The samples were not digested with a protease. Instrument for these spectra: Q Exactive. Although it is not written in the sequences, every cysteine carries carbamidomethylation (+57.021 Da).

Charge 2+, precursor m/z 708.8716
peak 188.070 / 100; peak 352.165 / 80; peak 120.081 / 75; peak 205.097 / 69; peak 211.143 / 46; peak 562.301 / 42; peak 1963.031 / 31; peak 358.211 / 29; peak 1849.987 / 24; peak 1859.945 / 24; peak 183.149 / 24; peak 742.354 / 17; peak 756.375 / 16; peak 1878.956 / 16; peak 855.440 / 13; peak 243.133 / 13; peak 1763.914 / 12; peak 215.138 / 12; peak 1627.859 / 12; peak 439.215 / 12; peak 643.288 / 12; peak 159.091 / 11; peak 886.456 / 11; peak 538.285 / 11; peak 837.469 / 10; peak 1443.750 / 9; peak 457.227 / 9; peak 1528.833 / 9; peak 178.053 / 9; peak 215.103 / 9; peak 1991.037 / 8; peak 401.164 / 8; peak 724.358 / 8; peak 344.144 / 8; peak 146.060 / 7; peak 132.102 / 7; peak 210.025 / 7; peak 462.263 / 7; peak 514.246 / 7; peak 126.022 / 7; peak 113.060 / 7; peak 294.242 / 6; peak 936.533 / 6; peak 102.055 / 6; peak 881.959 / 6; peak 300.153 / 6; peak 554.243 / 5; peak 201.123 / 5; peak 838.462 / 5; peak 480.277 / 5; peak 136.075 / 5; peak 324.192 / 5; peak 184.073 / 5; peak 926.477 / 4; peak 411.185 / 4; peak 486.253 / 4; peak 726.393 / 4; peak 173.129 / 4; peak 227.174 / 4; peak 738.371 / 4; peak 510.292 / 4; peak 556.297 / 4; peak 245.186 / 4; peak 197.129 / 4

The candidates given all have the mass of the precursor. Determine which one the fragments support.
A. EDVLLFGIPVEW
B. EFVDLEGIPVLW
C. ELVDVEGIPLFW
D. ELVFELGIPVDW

Best fit: C
How many b and y ions match? 3 for A, 1 for B, 8 for C and 2 for D.

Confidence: very high, 99%
Ion assignments: y1 +W at 205.097, y2 +F at 352.165, y4 +PL at 562.301, b2 +EL at 243.133, b4 +VD at 457.227, b5 +V at 556.297, b7 +EG at 742.354, b8 +I at 855.440, b3-H2O at 324.192, b4-H2O at 439.215, b5-H2O at 538.285, a1 at 102.055, a2 at 215.138, internal IP-CO at 183.149, internal IP at 211.143, internal VD at 215.103, internal EGI at 300.153, internal DVE at 344.144, internal PLF at 358.211, internal DVEG at 401.164, imm. F at 120.081, imm. W at 159.091